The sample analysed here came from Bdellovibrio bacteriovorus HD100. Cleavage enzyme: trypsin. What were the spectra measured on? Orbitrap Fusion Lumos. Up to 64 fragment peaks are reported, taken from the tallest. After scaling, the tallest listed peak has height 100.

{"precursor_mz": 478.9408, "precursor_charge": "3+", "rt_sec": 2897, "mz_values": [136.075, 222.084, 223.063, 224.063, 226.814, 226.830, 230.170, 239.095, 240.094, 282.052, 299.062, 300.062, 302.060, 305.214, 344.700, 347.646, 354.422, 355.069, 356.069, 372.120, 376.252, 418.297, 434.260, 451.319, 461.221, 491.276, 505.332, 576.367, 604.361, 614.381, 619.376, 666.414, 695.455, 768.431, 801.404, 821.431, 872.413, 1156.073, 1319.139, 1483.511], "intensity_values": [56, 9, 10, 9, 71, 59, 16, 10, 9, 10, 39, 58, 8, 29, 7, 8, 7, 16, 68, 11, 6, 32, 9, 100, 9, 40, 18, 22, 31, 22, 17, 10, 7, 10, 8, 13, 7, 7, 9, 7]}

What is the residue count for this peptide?
7 residues in total.

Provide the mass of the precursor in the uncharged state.
Computed: 1433.801 Da. Method: (m/z − 1.00728) × 3.

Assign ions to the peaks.
immonium Y at 136.075 | tag ion at 305.214 | b1+ at 418.297 | y1+ at 451.319 | b2+ at 505.332 | y2+ at 614.381 | b3+ at 619.376 | b5+ at 821.431

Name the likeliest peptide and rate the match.
(tmtpro)-LSNSDYK(tmtpro), fairly confident, 95%

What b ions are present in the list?
b1, b2, b3 and b5.

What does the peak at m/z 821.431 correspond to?
The ion b5+ accounts for m/z 821.431: the first 5 residues (LSNSD), charge 1+.